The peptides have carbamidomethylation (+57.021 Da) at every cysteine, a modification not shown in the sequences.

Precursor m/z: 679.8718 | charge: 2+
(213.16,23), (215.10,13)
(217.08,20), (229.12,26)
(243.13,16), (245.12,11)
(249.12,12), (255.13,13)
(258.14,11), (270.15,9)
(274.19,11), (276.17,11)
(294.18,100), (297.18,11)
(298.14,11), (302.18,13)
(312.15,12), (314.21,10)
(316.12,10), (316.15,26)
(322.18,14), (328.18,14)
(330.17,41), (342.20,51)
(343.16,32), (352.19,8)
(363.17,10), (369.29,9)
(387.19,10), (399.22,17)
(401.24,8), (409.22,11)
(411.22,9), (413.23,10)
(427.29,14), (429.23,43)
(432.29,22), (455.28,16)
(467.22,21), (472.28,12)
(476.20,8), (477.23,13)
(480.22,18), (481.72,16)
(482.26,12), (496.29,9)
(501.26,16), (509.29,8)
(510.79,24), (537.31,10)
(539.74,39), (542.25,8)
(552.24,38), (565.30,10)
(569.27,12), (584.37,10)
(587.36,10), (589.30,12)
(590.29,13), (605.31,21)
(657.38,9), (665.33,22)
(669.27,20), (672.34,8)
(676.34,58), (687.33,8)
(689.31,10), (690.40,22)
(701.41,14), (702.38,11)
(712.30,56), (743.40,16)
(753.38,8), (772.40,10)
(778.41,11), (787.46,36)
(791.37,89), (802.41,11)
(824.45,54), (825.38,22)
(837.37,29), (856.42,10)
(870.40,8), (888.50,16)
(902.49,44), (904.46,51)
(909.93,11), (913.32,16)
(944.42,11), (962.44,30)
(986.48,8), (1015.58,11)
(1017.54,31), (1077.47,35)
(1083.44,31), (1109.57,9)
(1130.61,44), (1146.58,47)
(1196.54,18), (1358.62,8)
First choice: IVELIDALDAMR
Assignment confidence: 0.99
Mods: none; Elemental formula: C59H103N15O19S; Calculated mass: 1357.7275 Da; Precursor error: +1.1 ppm; Matched intensity: 22%; Neutral mass: 1357.729 Da
Fragment matches:
  791.37 y7
  676.34 y6
  904.46 y8
  342.20 b3
  1146.58 y10
  330.17 y6-NH3++
  1017.54 y9
  213.16 b2
  605.31 y5
  455.28 b4
  387.19 y7-H2O++
  314.21 a3

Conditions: Species sampled: Arabidopsis thaliana. Sample details: extract: IgG bead affinity purification, in-gel tryptic digest. The enzyme used for digestion was trypsin. Instrument for these spectra: maXis.